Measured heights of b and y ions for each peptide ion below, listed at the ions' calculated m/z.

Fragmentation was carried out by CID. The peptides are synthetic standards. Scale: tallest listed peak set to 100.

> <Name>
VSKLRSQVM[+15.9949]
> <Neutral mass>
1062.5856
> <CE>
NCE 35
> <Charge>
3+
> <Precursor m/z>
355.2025
m/z & intensity & label \\
158.105 & 1 & b3(2+) \\
166.053 & 56 & y1 \\
187.108 & 4 & b2 \\
265.122 & 6 & y2 \\
292.698 & 2 & b5(2+) \\
315.203 & 1 & b3 \\
318.660 & 2 & y5(2+) \\
336.214 & 1 & b6(2+) \\
375.202 & 1 & y6(2+) \\
393.180 & 2 & y3 \\
400.243 & 14 & b7(2+) \\
439.250 & 13 & y7(2+) \\
449.777 & 100 & b8(2+) \\
480.212 & 1 & y4 \\
482.766 & 54 & y8(2+) \\
584.388 & 1 & b5 \\
636.313 & 1 & y5 \\
749.397 & 1 & y6 \\
799.478 & 1 & b7 \\

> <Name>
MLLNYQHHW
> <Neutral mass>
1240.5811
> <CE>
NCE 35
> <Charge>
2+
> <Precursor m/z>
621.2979
m/z & intensity & label \\
205.097 & 6 & y1 \\
245.132 & 29 & b2 \\
304.140 & 1 & y4(2+) \\
342.156 & 16 & y2 \\
358.216 & 11 & b3 \\
385.672 & 2 & y5(2+) \\
442.694 & 15 & y6(2+) \\
450.723 & 1 & b7(2+) \\
472.259 & 8 & b4 \\
479.215 & 20 & y3 \\
499.236 & 100 & y7(2+) \\
519.253 & 23 & b8(2+) \\
555.778 & 39 & y8(2+) \\
607.274 & 27 & y4 \\
635.322 & 6 & b5 \\
763.381 & 3 & b6 \\
770.337 & 37 & y5 \\
884.380 & 63 & y6 \\
900.440 & 9 & b7 \\
997.464 & 47 & y7 \\
1037.499 & 14 & b8 \\
1110.548 & 4 & y8 \\

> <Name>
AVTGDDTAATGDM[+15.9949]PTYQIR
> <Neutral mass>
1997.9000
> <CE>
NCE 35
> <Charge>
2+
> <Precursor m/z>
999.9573
m/z & intensity & label \\
288.203 & 2 & y2 \\
329.182 & 1 & b4 \\
416.262 & 19 & y3 \\
444.209 & 3 & b5 \\
548.758 & 1 & y9(2+) \\
559.236 & 5 & b6 \\
579.325 & 14 & y4 \\
599.282 & 1 & y10(2+) \\
660.284 & 8 & b7 \\
670.319 & 1 & y12(2+) \\
680.373 & 3 & y5 \\
720.843 & 1 & y13(2+) \\
731.321 & 16 & b8 \\
777.425 & 100 & y6 \\
778.357 & 42 & y14(2+) \\
802.358 & 21 & b9 \\
864.381 & 9 & y16(2+) \\
903.405 & 22 & b10 \\
914.905 & 18 & y17(2+) \\
924.461 & 39 & y7 \\
960.427 & 9 & b11 \\
964.439 & 2 & y18(2+) \\
1039.488 & 19 & y8 \\
1075.454 & 13 & b12 \\
1096.509 & 89 & y9 \\
1197.557 & 87 & y10 \\
1222.489 & 27 & b13 \\
1268.594 & 63 & y11 \\
1319.542 & 1 & b14 \\
1339.631 & 24 & y12 \\
1420.590 & 4 & b15 \\
1440.679 & 11 & y13 \\
1555.706 & 5 & y14 \\
1583.653 & 7 & b16 \\
1670.733 & 1 & y15 \\
1711.712 & 4 & b17 \\
1727.754 & 1 & y16 \\
1824.796 & 7 & b18 \\
1828.802 & 1 & y17 \\

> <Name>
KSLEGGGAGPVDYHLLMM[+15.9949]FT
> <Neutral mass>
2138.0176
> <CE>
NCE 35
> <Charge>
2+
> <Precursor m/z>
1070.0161
m/z & intensity & label \\
329.218 & 1 & b3 \\
414.169 & 5 & y3 \\
458.261 & 3 & b4 \\
477.256 & 2 & b11(2+) \\
515.282 & 2 & b5 \\
545.210 & 6 & y4 \\
572.304 & 3 & b6 \\
616.301 & 2 & b13(2+) \\
629.325 & 5 & b7 \\
643.301 & 4 & y10(2+) \\
658.294 & 9 & y5 \\
684.831 & 6 & b14(2+) \\
700.362 & 11 & b8 \\
720.339 & 2 & y12(2+) \\
741.373 & 12 & b15(2+) \\
757.384 & 9 & b9 \\
771.378 & 9 & y6 \\
784.368 & 3 & y14(2+) \\
797.915 & 22 & b16(2+) \\
812.879 & 4 & y15(2+) \\
841.389 & 2 & y16(2+) \\
854.437 & 9 & b10 \\
863.435 & 34 & b17(2+) \\
908.437 & 16 & y7 \\
936.953 & 44 & b18(2+) \\
953.505 & 25 & b11 \\
962.453 & 8 & y18(2+) \\
1005.969 & 18 & y19(2+) \\
1010.487 & 100 & b19(2+) \\
1071.500 & 1 & y8 \\
1186.527 & 10 & y9 \\
1231.595 & 15 & b13 \\
1285.596 & 3 & y10 \\
1368.654 & 22 & b14 \\
1382.648 & 9 & y11 \\
1439.670 & 15 & y12 \\
1481.738 & 23 & b15 \\
1510.707 & 4 & y13 \\
1567.728 & 4 & y14 \\
1594.822 & 20 & b16 \\
1624.750 & 2 & y15 \\
1681.771 & 10 & y16 \\
1725.863 & 8 & b17 \\
1810.814 & 2 & y17 \\
1872.898 & 1 & b18 \\
1923.898 & 1 & y18 \\

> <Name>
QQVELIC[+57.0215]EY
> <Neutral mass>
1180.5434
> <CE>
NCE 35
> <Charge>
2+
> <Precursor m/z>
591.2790
m/z & intensity & label \\
182.081 & 10 & y1 \\
257.124 & 1 & b2 \\
311.124 & 5 & y2 \\
356.193 & 4 & b3 \\
471.154 & 81 & y3 \\
485.235 & 4 & b4 \\
598.320 & 3 & b5 \\
697.323 & 3 & y5 \\
711.404 & 100 & b6 \\
826.365 & 3 & y6 \\
871.434 & 8 & b7 \\
925.434 & 1 & y7 \\
1000.477 & 17 & b8 \\
1053.492 & 1 & y8 \\

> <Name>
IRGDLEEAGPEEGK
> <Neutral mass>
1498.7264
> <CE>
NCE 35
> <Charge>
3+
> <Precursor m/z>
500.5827
m/z & intensity & label \\
147.113 & 1 & y1 \\
167.092 & 1 & y3(2+) \\
204.134 & 5 & y2 \\
221.624 & 1 & b4(2+) \\
231.613 & 1 & y4(2+) \\
270.192 & 1 & b2 \\
278.166 & 1 & b5(2+) \\
280.140 & 23 & y5(2+) \\
308.650 & 17 & y6(2+) \\
327.214 & 1 & b3 \\
333.177 & 6 & y3 \\
342.687 & 16 & b6(2+) \\
344.169 & 27 & y7(2+) \\
407.209 & 45 & b7(2+) \\
408.690 & 10 & y8(2+) \\
442.727 & 100 & b8(2+) \\
462.219 & 11 & y4 \\
471.238 & 67 & b9(2+) \\
473.212 & 4 & y9(2+) \\
519.764 & 1 & b10(2+) \\
555.325 & 7 & b5 \\
559.272 & 61 & y5 \\
584.286 & 7 & b11(2+) \\
587.267 & 1 & y11(2+) \\
616.294 & 96 & y6 \\
648.807 & 17 & b12(2+) \\
677.318 & 3 & b13(2+) \\
684.367 & 16 & b6 \\
687.331 & 30 & y7 \\
693.828 & 3 & y13(2+) \\
813.410 & 15 & b7 \\
816.373 & 11 & y8 \\
884.447 & 6 & b8 \\
941.469 & 5 & b9 \\
945.416 & 1 & y9 \\
1167.564 & 1 & b11 \\

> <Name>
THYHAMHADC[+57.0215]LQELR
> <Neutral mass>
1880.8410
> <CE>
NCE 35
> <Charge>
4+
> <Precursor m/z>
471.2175
m/z & intensity & label \\
175.119 & 3 & y1 \\
180.417 & 1 & b4(3+) \\
204.096 & 1 & b5(3+) \\
209.126 & 1 & y3(2+) \\
239.114 & 2 & b2 \\
270.122 & 1 & b4(2+) \\
273.156 & 3 & y4(2+) \\
288.203 & 13 & y2 \\
293.462 & 1 & b7(3+) \\
305.640 & 1 & b5(2+) \\
317.141 & 1 & b8(3+) \\
329.698 & 2 & y5(2+) \\
355.484 & 8 & b9(3+) \\
381.185 & 1 & y9(3+) \\
402.177 & 1 & b3 \\
408.827 & 21 & b10(3+) \\
409.713 & 8 & y6(2+) \\
417.246 & 46 & y3 \\
439.690 & 3 & b7(2+) \\
446.522 & 7 & b11(3+) \\
448.545 & 1 & y11(3+) \\
467.227 & 1 & y7(2+) \\
475.208 & 1 & b8(2+) \\
489.208 & 29 & b12(3+) \\
494.231 & 1 & y12(3+) \\
532.722 & 14 & b9(2+) \\
539.236 & 1 & b4 \\
545.304 & 46 & y4 \\
548.585 & 4 & y13(3+) \\
571.275 & 1 & y9(2+) \\
594.272 & 3 & y14(3+) \\
610.273 & 1 & b5 \\
612.737 & 100 & b10(2+) \\
636.795 & 1 & y10(2+) \\
658.388 & 3 & y5 \\
669.279 & 33 & b11(2+) \\
672.313 & 2 & y11(2+) \\
733.309 & 6 & b12(2+) \\
741.314 & 1 & b6 \\
797.830 & 2 & b13(2+) \\
818.419 & 1 & y6 \\
822.375 & 1 & y13(2+) \\
854.372 & 1 & b14(2+) \\
878.373 & 1 & b7 \\
890.904 & 1 & y14(2+) \\
933.446 & 1 & y7 \\
949.410 & 1 & b8 \\
1004.483 & 1 & y8 \\
1064.437 & 1 & b9 \\
1224.467 & 1 & b10 \\

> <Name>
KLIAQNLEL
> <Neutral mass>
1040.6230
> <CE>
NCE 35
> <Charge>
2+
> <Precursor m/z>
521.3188
m/z & intensity & label \\
242.186 & 3 & b2 \\
261.145 & 8 & y2 \\
277.687 & 1 & b5(2+) \\
334.708 & 1 & b6(2+) \\
355.270 & 26 & b3 \\
374.229 & 4 & y3 \\
391.250 & 10 & b7(2+) \\
426.307 & 12 & b4 \\
455.771 & 100 & b8(2+) \\
488.271 & 12 & y4 \\
554.366 & 21 & b5 \\
616.330 & 7 & y5 \\
668.409 & 9 & b6 \\
687.367 & 22 & y6 \\
781.493 & 43 & b7 \\
800.451 & 4 & y7 \\
910.536 & 75 & b8 \\
913.535 & 1 & y8 \\

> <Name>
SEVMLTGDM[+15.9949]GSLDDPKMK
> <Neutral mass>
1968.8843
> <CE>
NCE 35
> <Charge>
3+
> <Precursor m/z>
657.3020
m/z & intensity & label \\
217.082 & 17 & b2 \\
252.154 & 3 & y4(2+) \\
278.153 & 2 & y2 \\
309.668 & 2 & y5(2+) \\
316.150 & 17 & b3 \\
367.181 & 4 & y6(2+) \\
406.248 & 3 & y3 \\
447.191 & 9 & b4 \\
467.239 & 4 & y8(2+) \\
503.301 & 9 & y4 \\
560.275 & 16 & b5 \\
569.268 & 13 & y10(2+) \\
618.328 & 10 & y5 \\
626.781 & 25 & y11(2+) \\
705.816 & 49 & y13(2+) \\
718.344 & 3 & b7 \\
733.355 & 4 & y6 \\
762.358 & 42 & y14(2+) \\
827.878 & 100 & y15(2+) \\
833.371 & 5 & b8 \\
846.439 & 7 & y7 \\
846.876 & 7 & b16(2+) \\
877.412 & 84 & y16(2+) \\
912.397 & 7 & b17(2+) \\
933.471 & 2 & y8 \\
941.933 & 3 & y17(2+) \\
980.406 & 2 & b9 \\
990.492 & 1 & y9 \\
1037.428 & 3 & b10 \\
1124.460 & 1 & b11 \\
1137.528 & 2 & y10 \\
1309.576 & 1 & y12 \\
1352.571 & 1 & b13 \\
1467.598 & 1 & b14 \\

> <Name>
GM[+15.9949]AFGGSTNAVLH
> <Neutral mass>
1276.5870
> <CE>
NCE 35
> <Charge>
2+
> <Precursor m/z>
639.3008
m/z & intensity & label \\
205.064 & 10 & b2 \\
269.161 & 6 & y2 \\
276.101 & 22 & b3 \\
368.229 & 8 & y3 \\
371.198 & 1 & y7(2+) \\
423.170 & 21 & b4 \\
428.220 & 1 & y9(2+) \\
439.266 & 6 & y4 \\
480.191 & 8 & b5 \\
501.754 & 3 & y10(2+) \\
537.213 & 15 & b6 \\
537.272 & 15 & y11(2+) \\
553.309 & 9 & y5 \\
610.790 & 17 & y12(2+) \\
624.245 & 4 & b7 \\
654.357 & 13 & y6 \\
725.292 & 3 & b8 \\
741.389 & 15 & y7 \\
798.410 & 32 & y8 \\
839.335 & 3 & b9 \\
855.432 & 100 & y9 \\
910.372 & 5 & b10 \\
1002.500 & 40 & y10 \\
1009.441 & 4 & b11 \\
1073.537 & 30 & y11 \\
1122.525 & 5 & b12 \\
1220.573 & 1 & y12 \\

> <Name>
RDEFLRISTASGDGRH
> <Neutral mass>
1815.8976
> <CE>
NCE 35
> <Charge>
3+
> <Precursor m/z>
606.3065
m/z & intensity & label \\
185.103 & 1 & y3(2+) \\
201.093 & 1 & b3(2+) \\
271.128 & 1 & y5(2+) \\
272.135 & 5 & b2 \\
274.627 & 1 & b4(2+) \\
312.178 & 1 & y2 \\
314.644 & 1 & y6(2+) \\
331.169 & 1 & b5(2+) \\
350.162 & 1 & y7(2+) \\
369.199 & 24 & y3 \\
401.178 & 4 & b3 \\
409.219 & 7 & b6(2+) \\
444.202 & 2 & y9(2+) \\
465.761 & 1 & b7(2+) \\
484.226 & 2 & y4 \\
500.744 & 3 & y10(2+) \\
509.277 & 2 & b8(2+) \\
541.248 & 5 & y5 \\
548.246 & 10 & b4 \\
559.801 & 13 & b9(2+) \\
578.794 & 6 & y11(2+) \\
595.320 & 8 & b10(2+) \\
628.280 & 3 & y6 \\
635.337 & 1 & y12(2+) \\
638.836 & 3 & b11(2+) \\
661.330 & 2 & b5 \\
667.347 & 2 & b12(2+) \\
699.317 & 4 & y7 \\
708.871 & 5 & y13(2+) \\
724.860 & 100 & b13(2+) \\
753.371 & 6 & b14(2+) \\
773.392 & 8 & y14(2+) \\
800.365 & 6 & y8 \\
830.906 & 10 & y15(2+) \\
831.421 & 9 & b15(2+) \\
887.397 & 2 & y9 \\
930.516 & 1 & b7 \\
1000.481 & 3 & y10 \\
1017.548 & 1 & b8 \\
1118.595 & 1 & b9 \\
1156.582 & 1 & y11 \\
1276.664 & 1 & b11 \\
1448.713 & 1 & b13 \\